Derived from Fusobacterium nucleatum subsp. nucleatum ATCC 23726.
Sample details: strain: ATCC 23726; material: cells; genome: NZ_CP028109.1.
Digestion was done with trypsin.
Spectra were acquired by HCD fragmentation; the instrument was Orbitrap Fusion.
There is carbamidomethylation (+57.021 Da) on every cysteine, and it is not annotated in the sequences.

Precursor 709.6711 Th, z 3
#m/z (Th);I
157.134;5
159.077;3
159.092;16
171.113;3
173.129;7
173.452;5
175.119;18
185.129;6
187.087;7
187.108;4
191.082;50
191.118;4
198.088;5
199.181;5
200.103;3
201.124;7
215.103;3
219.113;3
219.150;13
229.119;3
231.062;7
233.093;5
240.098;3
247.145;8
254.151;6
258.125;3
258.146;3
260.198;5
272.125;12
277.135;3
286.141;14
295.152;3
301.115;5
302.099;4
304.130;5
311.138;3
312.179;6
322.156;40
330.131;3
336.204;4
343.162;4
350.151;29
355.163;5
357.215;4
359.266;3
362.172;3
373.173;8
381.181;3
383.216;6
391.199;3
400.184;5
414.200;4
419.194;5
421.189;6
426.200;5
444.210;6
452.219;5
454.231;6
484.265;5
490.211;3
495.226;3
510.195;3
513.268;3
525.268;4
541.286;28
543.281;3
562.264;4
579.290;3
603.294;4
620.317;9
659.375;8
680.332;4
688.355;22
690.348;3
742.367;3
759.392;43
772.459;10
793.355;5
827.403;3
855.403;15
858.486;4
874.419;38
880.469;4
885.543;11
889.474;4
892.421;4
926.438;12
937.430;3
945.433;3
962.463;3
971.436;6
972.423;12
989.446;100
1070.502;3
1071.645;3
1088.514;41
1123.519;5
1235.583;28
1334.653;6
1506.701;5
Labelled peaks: y1 175.119, y2 312.179, y3 383.216, y4 484.265, y5 541.286, y6 688.355, y7 759.392, y8 874.419, y9 989.446, y9²⁺ 495.226, y10 1088.514, y11 1235.583, y12 1334.653, y14 1506.701, b2 350.151, b3 421.189, b7 793.355, b8 892.421, y2-NH3 295.152, y7-NH3 742.367, y9-H2O 971.436, y9-NH3 972.423, y10-H2O 1070.502, b4-H2O 490.211, b5-H2O 603.294, a2 322.156, AS internal 159.077, LG internal 171.113, SL-CO internal 173.129, DV-CO internal 187.108, AF-CO internal 191.118, SL internal 201.124, DV internal 215.103, AF internal 219.113, VF-CO internal 219.150, N(deam)D internal 231.062, VF internal 247.145, WA internal 258.125, SLG internal 258.146, GDV internal 272.125, LGD internal 286.141, N(deam)DA internal 302.099, VN(deam)D internal 330.131, DVF internal 362.172, SLGD internal 373.173, GDVF internal 419.194, W immonium 159.092
Interpretation: YWASLGDVFVN(deam)DAFGTAHR
Probability correct: 0.99
Molecular formula: C98H135N25O29 | Theoretical neutral mass: 2125.9858 Da | Explained intensity: 66% | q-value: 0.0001 | Protein: Phosphoglycerate kinase (pgk, Q8RFN7) | Species: Fusobacterium nucleatum